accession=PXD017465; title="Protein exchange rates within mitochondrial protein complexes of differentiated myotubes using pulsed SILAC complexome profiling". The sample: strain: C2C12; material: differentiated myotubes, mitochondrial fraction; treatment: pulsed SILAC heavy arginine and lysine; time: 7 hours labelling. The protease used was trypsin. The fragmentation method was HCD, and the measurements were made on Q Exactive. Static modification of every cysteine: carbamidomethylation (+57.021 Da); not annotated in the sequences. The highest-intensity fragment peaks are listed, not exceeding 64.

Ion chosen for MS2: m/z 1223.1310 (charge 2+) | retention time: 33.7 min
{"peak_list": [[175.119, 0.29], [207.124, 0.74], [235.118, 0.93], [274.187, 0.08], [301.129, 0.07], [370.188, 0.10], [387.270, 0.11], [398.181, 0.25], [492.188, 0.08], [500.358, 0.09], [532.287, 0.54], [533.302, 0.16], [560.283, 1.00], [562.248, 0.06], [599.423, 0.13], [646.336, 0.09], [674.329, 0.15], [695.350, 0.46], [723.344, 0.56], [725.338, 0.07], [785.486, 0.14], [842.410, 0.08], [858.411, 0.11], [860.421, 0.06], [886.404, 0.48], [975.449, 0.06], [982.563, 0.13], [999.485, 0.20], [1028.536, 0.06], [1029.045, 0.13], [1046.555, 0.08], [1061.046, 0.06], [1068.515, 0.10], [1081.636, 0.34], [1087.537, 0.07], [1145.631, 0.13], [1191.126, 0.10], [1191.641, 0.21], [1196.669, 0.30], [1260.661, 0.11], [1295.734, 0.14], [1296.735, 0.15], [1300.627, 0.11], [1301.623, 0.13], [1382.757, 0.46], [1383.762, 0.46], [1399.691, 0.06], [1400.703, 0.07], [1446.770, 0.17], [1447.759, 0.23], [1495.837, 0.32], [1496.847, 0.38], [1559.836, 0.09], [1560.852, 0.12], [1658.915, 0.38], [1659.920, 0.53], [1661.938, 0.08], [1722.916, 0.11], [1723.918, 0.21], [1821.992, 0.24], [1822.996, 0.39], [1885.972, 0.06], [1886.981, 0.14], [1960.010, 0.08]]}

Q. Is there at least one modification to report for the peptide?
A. Yes, the following: cyclisation to pyroglutamate on the N-terminus and oxidation on M14.

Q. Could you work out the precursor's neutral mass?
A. First m/z − 1.00728, then × 2: 2444.247 Da.

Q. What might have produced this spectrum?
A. [Gln->pyro-Glu]-QTIPHYYLSVDVNM[Oxidation]GEVLLVR (99%)

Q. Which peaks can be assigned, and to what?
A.
- y1, 175.119
- y2, 274.187
- y3, 387.270
- y4, 500.358
- y5, 599.423
- y7, 785.486
- y9, 1046.555
- y10, 1145.631
- y11, 1260.661
- y13, 1446.770
- y14, 1559.836
- y15, 1722.916
- y16, 1885.972
- b5, 560.283
- b6, 723.344
- b7, 886.404
- b8, 999.485
- b11, 1300.627
- b12, 1399.691
- y9-CH4SO, 982.563
- y10-CH4SO, 1081.636
- y11-CH4SO, 1196.669
- y12-CH4SO, 1295.734
- y13-CH4SO, 1382.757
- y14-CH4SO, 1495.837
- y15-CH4SO, 1658.915
- b9-H2O, 1068.515
- a5, 532.287
- a6, 695.350
- a7, 858.411
- p-CH4SO^2, 1191.126
- internal-PHY, 398.181
- internal-PHYYL, 674.329
- y12-CH4SO 13C, 1296.735
- b11 13C, 1301.623
- y13-CH4SO 13C, 1383.762
- b12 13C, 1400.703
- y14-CH4SO 13C, 1496.847
- y14 13C, 1560.852
- y15-CH4SO 13C, 1659.920
- y15 13C, 1723.918

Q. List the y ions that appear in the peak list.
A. y1, y2, y3, y4, y5, y7, y9, y10, y11, y13, y14, y15 and y16.

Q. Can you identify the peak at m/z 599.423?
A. The peak at m/z 599.423 comes from y5, that is, the last 5 residues (VLLVR), charge 1+.

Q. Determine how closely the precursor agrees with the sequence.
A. From the calculated m/z, 1223.1278, an error of +2.6 ppm follows.